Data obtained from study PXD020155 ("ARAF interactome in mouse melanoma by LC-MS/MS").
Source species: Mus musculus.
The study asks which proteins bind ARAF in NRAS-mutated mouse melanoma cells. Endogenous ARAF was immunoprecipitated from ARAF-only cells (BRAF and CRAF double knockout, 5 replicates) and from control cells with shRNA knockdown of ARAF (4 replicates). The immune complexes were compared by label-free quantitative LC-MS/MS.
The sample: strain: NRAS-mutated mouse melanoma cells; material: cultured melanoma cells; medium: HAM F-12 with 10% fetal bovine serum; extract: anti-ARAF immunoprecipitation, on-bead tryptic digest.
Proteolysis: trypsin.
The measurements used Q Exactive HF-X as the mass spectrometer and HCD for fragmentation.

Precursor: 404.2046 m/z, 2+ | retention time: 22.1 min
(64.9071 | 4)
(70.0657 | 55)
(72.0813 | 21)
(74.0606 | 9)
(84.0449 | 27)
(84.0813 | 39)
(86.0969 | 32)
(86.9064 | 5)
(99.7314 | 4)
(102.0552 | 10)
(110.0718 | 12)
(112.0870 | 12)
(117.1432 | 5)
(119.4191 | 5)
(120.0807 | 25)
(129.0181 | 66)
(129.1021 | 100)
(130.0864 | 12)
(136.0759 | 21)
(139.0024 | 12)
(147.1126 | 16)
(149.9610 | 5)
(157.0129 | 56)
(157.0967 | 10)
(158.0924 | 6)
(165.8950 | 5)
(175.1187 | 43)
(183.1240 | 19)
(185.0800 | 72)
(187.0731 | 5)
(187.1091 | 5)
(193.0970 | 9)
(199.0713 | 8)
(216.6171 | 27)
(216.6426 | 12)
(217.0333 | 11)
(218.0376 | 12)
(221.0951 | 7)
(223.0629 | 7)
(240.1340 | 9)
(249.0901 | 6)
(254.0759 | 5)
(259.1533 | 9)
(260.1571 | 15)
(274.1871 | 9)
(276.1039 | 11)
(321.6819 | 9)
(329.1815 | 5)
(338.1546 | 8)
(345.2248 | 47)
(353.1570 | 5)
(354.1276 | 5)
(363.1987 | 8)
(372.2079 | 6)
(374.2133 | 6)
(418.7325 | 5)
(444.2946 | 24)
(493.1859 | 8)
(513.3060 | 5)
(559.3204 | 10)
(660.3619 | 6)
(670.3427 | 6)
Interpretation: M[Oxidation]TDVAVR
Estimated confidence: 0.99
Formula: C32H58N10O12S
Mass error: -1.2 ppm
Matched intensity: 21%
Organism: Mus musculus
Neutral mass: 806.395 Da
Residues the ladder does not order: none
Assigned peaks: imm V 72.0813, imm T 74.0606, imm R-NH3 112.0870, y1-NH3 158.0924, y1 175.1187, a2 221.0951, b2 249.0901, y2 274.1871, y6-H2O²⁺ 321.6819, y3 345.2248, precursor-CH4SO²⁺ 372.2079, y4 444.2946, y5 559.3204, y6 660.3619